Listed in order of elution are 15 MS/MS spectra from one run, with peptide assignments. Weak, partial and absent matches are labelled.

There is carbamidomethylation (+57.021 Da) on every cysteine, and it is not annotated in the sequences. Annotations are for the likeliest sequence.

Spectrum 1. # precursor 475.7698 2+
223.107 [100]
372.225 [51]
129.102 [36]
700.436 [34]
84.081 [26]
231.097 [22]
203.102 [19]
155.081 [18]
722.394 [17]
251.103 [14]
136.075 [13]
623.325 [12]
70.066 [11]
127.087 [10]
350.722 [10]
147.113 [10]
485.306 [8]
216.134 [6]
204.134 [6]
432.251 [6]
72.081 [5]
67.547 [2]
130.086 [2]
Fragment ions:
mz,ion
70.066,imm P
84.081,imm K-NH3
129.102,y1-H2O
130.086,y1-NH3
136.075,imm Y
147.113,y1
204.134,y2
216.134,internal SK
223.107,a2
251.103,b2
350.722,y7++
372.225,y4
432.251,y8++
485.306,y5
700.436,y7
Sequence: SYSKIPAGK (0.99)
Molecular formula: C43H71N11O13; Intensity explained: 76%; Cleavages seen: 6 of 8

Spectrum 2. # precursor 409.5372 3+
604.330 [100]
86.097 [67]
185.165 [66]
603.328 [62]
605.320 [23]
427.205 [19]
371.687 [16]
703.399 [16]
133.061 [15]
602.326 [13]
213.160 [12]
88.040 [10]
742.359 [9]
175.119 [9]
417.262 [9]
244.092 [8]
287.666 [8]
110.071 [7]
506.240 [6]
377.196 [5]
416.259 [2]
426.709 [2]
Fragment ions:
mz,ion
86.097,imm L/I
88.040,a1
110.071,imm H
175.119,y1
244.092,b2
371.687,y6++
377.196,y3
426.709,y7-H2O++
427.205,y7-NH3++
506.240,y4
Sequence: DQIQHVEMAR (0.99)
Molecular formula: C50H83N17O17S; Intensity explained: 31%; Cleavages seen: 5 of 9

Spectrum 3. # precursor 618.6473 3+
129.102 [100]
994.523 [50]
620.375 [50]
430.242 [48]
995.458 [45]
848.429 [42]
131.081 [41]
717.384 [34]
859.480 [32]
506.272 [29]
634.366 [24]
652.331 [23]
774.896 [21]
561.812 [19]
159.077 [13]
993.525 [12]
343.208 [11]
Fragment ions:
mz,ion
131.081,a2
159.077,b2
343.208,y3
430.242,y7++
506.272,y4
634.366,y5
717.384,y12++
774.896,y13++
848.429,y14++
859.480,y7
995.458,b9
Sequence: SAFDSRYPAPQKYPAR (0.90)
Molecular formula: C84H124N24O24; Intensity explained: 57%; Cleavages seen: 7 of 15

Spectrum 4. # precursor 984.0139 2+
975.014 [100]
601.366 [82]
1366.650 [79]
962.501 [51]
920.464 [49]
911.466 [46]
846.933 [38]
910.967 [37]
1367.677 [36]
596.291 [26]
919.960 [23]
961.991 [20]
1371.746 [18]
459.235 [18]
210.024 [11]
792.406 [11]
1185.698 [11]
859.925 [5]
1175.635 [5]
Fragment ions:
mz,ion
459.235,b5
596.291,b6
601.366,y6
792.406,b8
846.933,b16++
910.967,b18++
911.466,b18++ isotope
975.014,prec-H2O++
1175.635,y11
1366.650,b13
1371.746,y13
Sequence: TSGGRHPVSPWGFPTKGAK (0.90)
Molecular formula: C89H135N27O24; Intensity explained: 69%; Cleavages seen: 6 of 18

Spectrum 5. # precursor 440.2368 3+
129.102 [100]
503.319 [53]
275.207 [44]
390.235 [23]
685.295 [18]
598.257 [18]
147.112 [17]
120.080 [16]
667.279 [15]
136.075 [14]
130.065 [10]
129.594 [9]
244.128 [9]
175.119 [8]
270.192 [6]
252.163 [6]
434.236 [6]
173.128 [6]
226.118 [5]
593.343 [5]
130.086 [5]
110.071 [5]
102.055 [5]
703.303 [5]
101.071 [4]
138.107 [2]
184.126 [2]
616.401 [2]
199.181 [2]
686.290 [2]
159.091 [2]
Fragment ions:
mz,ion
102.055,a1
129.102,y1-H2O
129.594,y2-NH3++
130.086,y1-NH3
138.107,y2++
147.112,y1
159.091,imm W
244.128,internal DK
252.163,y4++
275.207,y2
390.235,y3
434.236,prec-H2O+++
503.319,y4
598.257,b5-H2O
616.401,y5
685.295,b6-H2O
703.303,b6
Sequence: EGKWDSLLDKK (0.99)
Molecular formula: C59H95N15O19; Intensity explained: 76%; Cleavages seen: 5 of 10

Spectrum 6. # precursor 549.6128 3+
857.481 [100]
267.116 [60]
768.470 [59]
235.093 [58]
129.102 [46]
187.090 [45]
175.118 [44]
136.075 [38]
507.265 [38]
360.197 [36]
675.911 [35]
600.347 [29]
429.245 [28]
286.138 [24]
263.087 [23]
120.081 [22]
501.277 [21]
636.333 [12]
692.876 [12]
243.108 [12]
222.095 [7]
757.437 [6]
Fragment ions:
mz,ion
175.118,y1
235.093,a2
263.087,b2
286.138,internal LGD
429.245,y8++
636.333,y12++
692.876,y13++
857.481,y8
Sequence: MMLGDLEPTAGKVER (0.90)
Molecular formula: C69H119N19O23S2; Intensity explained: 40%; Cleavages seen: 4 of 14

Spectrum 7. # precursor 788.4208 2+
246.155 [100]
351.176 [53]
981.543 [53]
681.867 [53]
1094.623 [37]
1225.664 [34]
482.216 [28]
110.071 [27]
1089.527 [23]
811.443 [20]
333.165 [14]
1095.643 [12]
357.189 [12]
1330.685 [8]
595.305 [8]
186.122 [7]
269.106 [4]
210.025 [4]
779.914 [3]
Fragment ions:
mz,ion
110.071,imm H
186.122,a2
246.155,y2
269.106,internal HM
333.165,b3-H2O
351.176,b3
482.216,b4
595.305,b5
681.867,y12++
779.914,prec-NH3++
811.443,y7
981.543,y9
1094.623,y10
1225.664,y11
1330.685,b12
Sequence: NVHMLGLHSILDAR (0.90)
Molecular formula: C68H114N22O19S; Intensity explained: 90%; Cleavages seen: 6 of 13

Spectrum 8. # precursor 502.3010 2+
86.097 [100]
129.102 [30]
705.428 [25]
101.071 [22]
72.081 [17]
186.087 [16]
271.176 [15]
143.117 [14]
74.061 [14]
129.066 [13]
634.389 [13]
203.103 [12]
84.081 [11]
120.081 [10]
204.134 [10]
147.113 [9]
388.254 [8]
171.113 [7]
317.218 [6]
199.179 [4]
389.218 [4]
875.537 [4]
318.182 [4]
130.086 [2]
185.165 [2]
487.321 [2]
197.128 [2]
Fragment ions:
mz,ion
72.081,imm V
84.081,imm K-NH3
86.097,imm L/I
101.071,a2
120.081,imm F
129.066,b2
129.102,y1-H2O
130.086,y1-NH3
143.117,internal GL-CO
147.113,y1
171.113,internal GL
186.087,b3
204.134,y2
317.218,y3
318.182,internal AFV
388.254,y4
389.218,internal GLAF
487.321,y5
634.389,y6
705.428,y7
875.537,y9
Sequence: GAGLAFVALGK (0.99)
Molecular formula: C47H78N12O12; Intensity explained: 87%; Cleavages seen: 9 of 10

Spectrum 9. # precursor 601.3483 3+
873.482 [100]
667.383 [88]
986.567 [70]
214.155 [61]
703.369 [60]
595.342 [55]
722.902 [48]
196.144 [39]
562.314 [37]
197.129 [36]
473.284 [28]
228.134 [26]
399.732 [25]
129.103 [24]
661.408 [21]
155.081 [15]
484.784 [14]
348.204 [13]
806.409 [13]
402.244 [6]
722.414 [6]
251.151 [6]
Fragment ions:
mz,ion
214.155,a2
228.134,internal VQ
251.151,internal LH
348.204,internal PLH
399.732,b7-H2O++
402.244,y4
473.284,y5
484.784,b9-H2O++
562.314,y11++
595.342,prec-H2O+++
661.408,b6-H2O
667.383,y13++
703.369,y7
722.414,y14-H2O++
722.902,y14-NH3++
873.482,y9
986.567,b9
Sequence: QIVQPLHLGITEAGGLR (0.90)
Molecular formula: C80H136N24O23; Intensity explained: 84%; Cleavages seen: 7 of 16

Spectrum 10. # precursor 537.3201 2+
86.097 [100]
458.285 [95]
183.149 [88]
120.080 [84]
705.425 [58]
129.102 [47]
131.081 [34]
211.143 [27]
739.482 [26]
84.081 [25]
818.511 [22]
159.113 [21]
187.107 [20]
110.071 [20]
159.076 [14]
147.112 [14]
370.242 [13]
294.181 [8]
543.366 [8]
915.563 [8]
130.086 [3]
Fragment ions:
mz,ion
84.081,imm K-NH3
86.097,imm L/I
120.080,imm F
129.102,y1-H2O
130.086,y1-NH3
131.081,a2
147.112,y1
159.076,b2
183.149,internal PI-CO
211.143,internal PI
294.181,y2
458.285,y8++
705.425,y6
818.511,y7
915.563,y8
Sequence: SAPIANILFK (0.99)
Molecular formula: C51H84N12O13; Intensity explained: 85%; Cleavages seen: 5 of 9

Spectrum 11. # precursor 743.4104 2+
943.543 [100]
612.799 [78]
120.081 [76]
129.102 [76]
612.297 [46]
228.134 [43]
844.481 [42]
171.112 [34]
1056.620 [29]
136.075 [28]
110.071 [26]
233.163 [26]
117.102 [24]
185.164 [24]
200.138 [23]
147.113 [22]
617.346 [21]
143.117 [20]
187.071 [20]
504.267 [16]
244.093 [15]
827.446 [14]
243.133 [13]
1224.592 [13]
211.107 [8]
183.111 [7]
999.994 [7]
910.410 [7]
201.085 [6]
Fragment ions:
mz,ion
129.102,y1-H2O
147.113,y1
504.267,y4
617.346,y5
827.446,y7-NH3
844.481,y7
943.543,y8
1056.620,y9
Sequence: VDNTLVQVLDIEK (0.99)
Molecular formula: C65H112N16O23; Intensity explained: 37%; Cleavages seen: 6 of 12

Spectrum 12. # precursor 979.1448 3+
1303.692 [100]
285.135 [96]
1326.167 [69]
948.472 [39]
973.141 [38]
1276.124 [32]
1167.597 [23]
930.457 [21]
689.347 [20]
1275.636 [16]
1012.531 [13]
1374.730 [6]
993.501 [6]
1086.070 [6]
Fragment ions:
mz,ion
285.135,b2
948.472,y16++
973.141,prec-H2O+++
993.501,y8-H2O
1012.531,y17++
1086.070,y18++
1167.597,y19++
1275.636,y21++
1326.167,y22++
Sequence: FHTTDYFKPSRPFNADDVLFTFNR (0.90)
Molecular formula: C137H191N35O38; Intensity explained: 63%; Cleavages seen: 6 of 23

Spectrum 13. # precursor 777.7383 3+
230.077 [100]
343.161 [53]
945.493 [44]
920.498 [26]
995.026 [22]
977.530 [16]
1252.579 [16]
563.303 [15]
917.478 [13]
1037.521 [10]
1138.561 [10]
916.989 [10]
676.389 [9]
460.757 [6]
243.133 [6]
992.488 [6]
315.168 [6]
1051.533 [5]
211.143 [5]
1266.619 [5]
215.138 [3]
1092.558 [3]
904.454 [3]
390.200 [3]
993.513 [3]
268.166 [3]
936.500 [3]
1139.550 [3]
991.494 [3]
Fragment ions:
mz,ion
211.143,internal PL
230.077,b2
268.166,internal GPL
315.168,a3
343.161,b3
904.454,y9
916.989,y17++
945.493,y18++
995.026,y19++
1051.533,y10
1138.561,y11
1266.619,y12
Sequence: DNLVGPLIDKQSFDAMQGALAK (0.90)
Molecular formula: C102H167N27O33S; Intensity explained: 65%; Cleavages seen: 8 of 21

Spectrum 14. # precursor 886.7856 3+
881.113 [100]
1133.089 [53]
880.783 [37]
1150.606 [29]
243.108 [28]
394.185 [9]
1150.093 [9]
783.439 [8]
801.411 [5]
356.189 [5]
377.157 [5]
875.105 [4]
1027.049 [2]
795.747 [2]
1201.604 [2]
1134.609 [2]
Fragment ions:
mz,ion
377.157,b3-NH3
394.185,b3
783.439,y13++
801.411,y20+++
880.783,prec-H2O+++
881.113,prec-NH3+++
1027.049,y17++
1133.089,y19++
1201.604,y20++
Sequence: QQHPDCVIDVLAPEWSRPILER (0.60); or other (0.40)

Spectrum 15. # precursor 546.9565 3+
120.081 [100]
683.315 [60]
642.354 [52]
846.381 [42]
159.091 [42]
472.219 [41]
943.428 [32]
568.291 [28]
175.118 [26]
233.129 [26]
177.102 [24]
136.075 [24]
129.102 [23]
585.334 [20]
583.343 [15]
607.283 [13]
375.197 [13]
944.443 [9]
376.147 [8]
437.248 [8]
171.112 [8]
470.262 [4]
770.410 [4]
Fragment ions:
mz,ion
136.075,imm Y
171.112,b2
175.118,y1
376.147,internal PYD
437.248,y3
472.219,y7++
568.291,y4
583.343,b6
683.315,y5
846.381,y6
943.428,y7
Sequence: IGLELGLPYDMVYR (0.50); or LGLELGLPYDMVYR (0.50)
Leucine and isoleucine cannot be told apart here.

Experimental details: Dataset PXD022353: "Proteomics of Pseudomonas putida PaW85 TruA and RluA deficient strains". The sample was prepared from Pseudomonas putida KT2440. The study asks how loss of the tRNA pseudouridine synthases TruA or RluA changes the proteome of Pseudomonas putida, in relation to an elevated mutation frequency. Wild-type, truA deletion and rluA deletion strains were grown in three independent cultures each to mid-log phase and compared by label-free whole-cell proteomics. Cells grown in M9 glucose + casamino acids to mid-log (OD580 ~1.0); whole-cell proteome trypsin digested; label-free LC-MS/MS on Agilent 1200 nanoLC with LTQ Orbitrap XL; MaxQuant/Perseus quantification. Conditions of this sample: strain: PaW85 (KT2440 isogenic); material: whole cells; genotype: wild type; medium: M9 glucose + casamino acids; time: mid-log phase. Enzyme used for proteolysis: trypsin. Acquired on LTQ Orbitrap XL.